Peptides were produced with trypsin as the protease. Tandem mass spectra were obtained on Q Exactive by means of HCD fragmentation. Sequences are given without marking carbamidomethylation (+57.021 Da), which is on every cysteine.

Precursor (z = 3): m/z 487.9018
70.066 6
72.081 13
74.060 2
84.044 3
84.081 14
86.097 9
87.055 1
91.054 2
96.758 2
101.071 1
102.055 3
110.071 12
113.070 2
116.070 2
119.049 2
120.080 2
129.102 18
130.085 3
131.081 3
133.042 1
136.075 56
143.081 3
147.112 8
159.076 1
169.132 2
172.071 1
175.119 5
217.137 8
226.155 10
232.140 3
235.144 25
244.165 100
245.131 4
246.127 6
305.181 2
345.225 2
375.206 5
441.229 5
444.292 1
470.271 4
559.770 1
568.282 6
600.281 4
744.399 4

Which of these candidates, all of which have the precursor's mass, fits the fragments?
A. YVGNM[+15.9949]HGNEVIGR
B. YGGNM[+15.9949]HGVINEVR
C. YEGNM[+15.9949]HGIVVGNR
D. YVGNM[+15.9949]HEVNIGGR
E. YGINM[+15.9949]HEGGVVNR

YVGNM[+15.9949]HGNEVIGR, labeled A.

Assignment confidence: 0.99
Marked peaks: immonium V 72.081, immonium E-H2O 84.044, immonium L/I 86.097, immonium N 87.055, immonium E 102.055, immonium H 110.071, immonium Y 136.075, y1 175.119, y2 232.140, a2 235.144, b2-H2O 245.131, y3 345.225, y8^2 441.229, y4 444.292, y11-CH4SO^2 568.282, y11^2 600.281, y7 744.399